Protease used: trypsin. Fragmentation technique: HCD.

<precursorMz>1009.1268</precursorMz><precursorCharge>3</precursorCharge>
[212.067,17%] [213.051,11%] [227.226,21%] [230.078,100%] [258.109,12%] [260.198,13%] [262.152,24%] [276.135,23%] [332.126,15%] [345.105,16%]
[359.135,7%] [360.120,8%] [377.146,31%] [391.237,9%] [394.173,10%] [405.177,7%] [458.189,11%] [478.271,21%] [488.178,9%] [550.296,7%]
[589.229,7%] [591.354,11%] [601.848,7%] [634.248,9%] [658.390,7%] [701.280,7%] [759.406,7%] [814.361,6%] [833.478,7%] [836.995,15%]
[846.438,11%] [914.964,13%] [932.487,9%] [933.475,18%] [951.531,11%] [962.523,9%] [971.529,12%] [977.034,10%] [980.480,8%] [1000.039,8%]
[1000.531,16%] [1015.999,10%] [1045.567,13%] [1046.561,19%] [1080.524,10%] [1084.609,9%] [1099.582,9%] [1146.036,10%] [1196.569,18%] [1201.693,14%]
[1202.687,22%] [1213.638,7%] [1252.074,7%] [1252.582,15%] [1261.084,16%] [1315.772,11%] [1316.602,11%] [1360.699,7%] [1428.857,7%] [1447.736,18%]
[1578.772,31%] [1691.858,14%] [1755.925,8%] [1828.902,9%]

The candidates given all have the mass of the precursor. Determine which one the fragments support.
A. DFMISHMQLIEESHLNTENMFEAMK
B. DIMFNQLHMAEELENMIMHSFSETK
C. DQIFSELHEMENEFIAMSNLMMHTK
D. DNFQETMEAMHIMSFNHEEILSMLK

Candidate D, DNFQETMEAMHIMSFNHEEILSMLK.

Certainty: 0.99
Peak labels:
230.078	b2
377.146	b3
1578.772	y13
276.135	internal FQ
478.271	y4
1196.569	y20²⁺
1447.736	y12
212.067	b2-H2O
1261.084	y21²⁺
1252.582	y21-NH3²⁺
332.126	internal MEA
1691.858	y14
914.964	y15²⁺
260.198	y2
258.109	internal QE
1316.602	y22-NH3²⁺
591.354	y5
846.438	y14²⁺
213.051	b2-NH3
1015.999	y17²⁺
1146.036	y19²⁺
1080.524	y18²⁺
1099.582	y9
1828.902	y15
488.178	b4-NH3
962.523	y8
634.248	b5
391.237	y3
980.480	y16²⁺
360.120	b3-NH3
1252.074	y21-H2O²⁺
359.135	b3-H2O
833.478	y7
550.296	y9²⁺
1360.699	y11
405.177	internal FQE
1213.638	y10